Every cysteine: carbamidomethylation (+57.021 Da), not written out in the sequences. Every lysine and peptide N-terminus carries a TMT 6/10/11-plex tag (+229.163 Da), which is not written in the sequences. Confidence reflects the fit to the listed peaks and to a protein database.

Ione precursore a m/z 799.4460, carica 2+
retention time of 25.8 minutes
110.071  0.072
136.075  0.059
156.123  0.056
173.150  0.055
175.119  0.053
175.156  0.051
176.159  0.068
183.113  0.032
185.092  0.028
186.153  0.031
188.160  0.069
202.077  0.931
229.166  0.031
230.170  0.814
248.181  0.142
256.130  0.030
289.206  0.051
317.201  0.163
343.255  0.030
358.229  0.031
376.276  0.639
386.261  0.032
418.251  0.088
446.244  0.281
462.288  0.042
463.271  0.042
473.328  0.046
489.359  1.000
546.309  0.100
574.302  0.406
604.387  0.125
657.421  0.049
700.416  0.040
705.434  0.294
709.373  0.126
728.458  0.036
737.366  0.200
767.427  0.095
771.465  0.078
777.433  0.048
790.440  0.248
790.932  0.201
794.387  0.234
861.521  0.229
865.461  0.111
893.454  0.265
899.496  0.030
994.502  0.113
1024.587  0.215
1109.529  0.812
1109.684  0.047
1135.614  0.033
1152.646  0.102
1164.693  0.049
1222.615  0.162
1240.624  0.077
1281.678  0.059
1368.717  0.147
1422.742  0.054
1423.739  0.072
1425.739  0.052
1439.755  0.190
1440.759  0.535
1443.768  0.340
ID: SEQYGVTDIK
Match confidence: 0.50
Runners-up: SEQYGVTDLK (prob. 0.50)
Measured neutral mass: 1596.877 Da
Peak assignments, assuming the first: 376.276 y1, 489.359 y2, 604.387 y3, 705.434 y4, 861.521 y6, 1024.587 y7, 1152.646 y8, 1281.678 y9, 317.201 b1, 446.244 b2, 574.302 b3, 737.366 b4, 794.387 b5, 893.454 b6, 994.502 b7, 1109.529 b8, 1222.615 b9, 1135.614 y8-17, 289.206 a1, 418.251 a2, 546.309 a3, 709.373 a4, 865.461 a6, 790.440 parent-18^2, 790.932 parent-17^2, 136.075 immonium Y, 230.170 intact tag

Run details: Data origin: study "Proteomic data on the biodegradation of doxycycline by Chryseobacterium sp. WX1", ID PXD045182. Source organism: Chryseobacterium sp. P567. Sample conditions: strain: WX1; material: cells; time: 24 h; medium: doxycycline degradation medium. Proteolysis: trypsin. Instrument used: Orbitrap Exploris 480. Fragmentation used: HCD.